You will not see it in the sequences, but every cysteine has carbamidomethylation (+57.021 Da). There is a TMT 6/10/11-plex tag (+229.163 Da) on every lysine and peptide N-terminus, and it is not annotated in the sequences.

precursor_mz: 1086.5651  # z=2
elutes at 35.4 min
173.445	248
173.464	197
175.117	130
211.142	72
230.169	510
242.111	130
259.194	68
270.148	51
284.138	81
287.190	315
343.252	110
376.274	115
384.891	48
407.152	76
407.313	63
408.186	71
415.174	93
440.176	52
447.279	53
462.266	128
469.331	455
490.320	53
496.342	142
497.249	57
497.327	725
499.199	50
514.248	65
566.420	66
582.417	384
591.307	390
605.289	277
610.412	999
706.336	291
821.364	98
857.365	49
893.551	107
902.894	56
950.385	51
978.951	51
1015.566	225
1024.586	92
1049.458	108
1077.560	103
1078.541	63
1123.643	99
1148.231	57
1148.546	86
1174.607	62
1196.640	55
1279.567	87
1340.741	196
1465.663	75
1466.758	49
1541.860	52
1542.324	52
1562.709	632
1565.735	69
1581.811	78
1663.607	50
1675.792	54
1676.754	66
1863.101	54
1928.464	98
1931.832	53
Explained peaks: 175.12 y1 | 211.14 internal PI | 230.17 tag ion | 259.19 a1 | 284.14 internal PW | 287.19 b1 | 462.27 y4 | 469.33 a3 | 497.33 b3 | 514.25 internal PWMV | 582.42 a4 | 591.31 y5 | 610.41 b4 | 706.34 y6 | 821.36 y7 | 893.55 b6 | 1024.59 b7 | 1049.46 y9 | 1077.56 parent-H2O(2+) | 1123.64 b8 | 1148.55 y10 | 1279.57 y11 | 1465.66 y12 | 1562.71 y13 | 1581.81 b12 | 1675.79 y14
Matches:
#1 GPILPWMVVEDDESSLR - 99%
Mods: only the fixed ones | Matched intensity: 65% | Bonds covered: 12 of 16 | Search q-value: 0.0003 | Residues whose order the peaks leave open: P2-I3, V9-E10, S14-L16

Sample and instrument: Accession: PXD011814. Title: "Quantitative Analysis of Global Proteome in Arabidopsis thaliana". Species: Arabidopsis thaliana. Sample conditions: material: seedling. The peptides result from digestion with trypsin. Fragmentation was carried out by HCD, with Q Exactive as the instrument.